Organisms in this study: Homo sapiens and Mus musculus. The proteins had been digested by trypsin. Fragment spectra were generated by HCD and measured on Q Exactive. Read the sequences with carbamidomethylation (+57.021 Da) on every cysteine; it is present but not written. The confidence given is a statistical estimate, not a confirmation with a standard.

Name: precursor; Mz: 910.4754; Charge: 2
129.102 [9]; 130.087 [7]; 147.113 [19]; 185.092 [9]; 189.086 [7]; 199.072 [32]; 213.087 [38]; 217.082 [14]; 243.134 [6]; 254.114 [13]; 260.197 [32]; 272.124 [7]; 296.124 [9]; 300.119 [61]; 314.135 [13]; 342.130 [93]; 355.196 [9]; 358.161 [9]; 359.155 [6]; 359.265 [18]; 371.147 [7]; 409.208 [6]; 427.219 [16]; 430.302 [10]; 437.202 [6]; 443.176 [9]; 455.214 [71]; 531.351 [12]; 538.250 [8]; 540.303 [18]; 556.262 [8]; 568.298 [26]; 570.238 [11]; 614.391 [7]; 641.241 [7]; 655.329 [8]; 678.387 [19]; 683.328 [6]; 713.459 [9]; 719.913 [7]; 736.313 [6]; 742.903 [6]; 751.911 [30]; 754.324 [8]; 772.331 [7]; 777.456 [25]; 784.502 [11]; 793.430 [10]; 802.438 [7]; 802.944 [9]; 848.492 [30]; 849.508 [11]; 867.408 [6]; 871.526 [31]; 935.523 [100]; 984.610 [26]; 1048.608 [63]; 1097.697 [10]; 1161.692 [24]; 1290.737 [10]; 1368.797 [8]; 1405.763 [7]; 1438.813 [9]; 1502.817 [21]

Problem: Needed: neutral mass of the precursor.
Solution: 1818.936 Da = 2 × (m/z − 1.00728).

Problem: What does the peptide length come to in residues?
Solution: Length: 17 residues.

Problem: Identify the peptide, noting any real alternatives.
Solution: DTTPDELLSAVM[Oxidation]TAVLK (prob. 99%)

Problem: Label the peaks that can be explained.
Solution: 147.11 -> y1, 260.20 -> y2, 359.27 -> y3, 430.30 -> y4, 531.35 -> y5, 678.39 -> y6, 777.46 -> y7, 848.49 -> y8, 935.52 -> y9, 1048.61 -> y10, 1161.69 -> y11, 1290.74 -> y12, 1405.76 -> y13, 1502.82 -> y14, 751.91 -> y14++, 802.44 -> y15++, 217.08 -> b2, 772.33 -> b7, 129.10 -> y1-H2O, 130.09 -> y1-NH3, 614.39 -> y6-CH4SO, 713.46 -> y7-CH4SO, 871.53 -> y9-CH4SO, 984.61 -> y10-CH4SO, 1097.70 -> y11-CH4SO, 1438.81 -> y14-CH4SO, 719.91 -> y14-CH4SO++, 742.90 -> y14-H2O++, 793.43 -> y15-H2O++, 199.07 -> b2-H2O, 300.12 -> b3-H2O, 641.24 -> b6-H2O, 754.32 -> b7-H2O, 867.41 -> b8-H2O, 189.09 -> a2, 185.09 -> internal-PD-CO, 213.09 -> internal-PD, 243.13 -> internal-EL, 296.12 -> internal-TPD-H2O, 314.14 -> internal-TPD, 342.13 -> internal-PDE, 358.16 -> internal-DEL, 443.18 -> internal-TPDE, 455.21 -> internal-PDEL, 568.30 -> internal-PDELL, 655.33 -> internal-PDELLS, 802.94 -> y15++ M+1

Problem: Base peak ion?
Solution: The peak at m/z 935.523 is assigned to y9, which represents the last 9 residues (SAVMTAVLK), charge 1+.

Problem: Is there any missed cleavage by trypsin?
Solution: Missed sites: 0.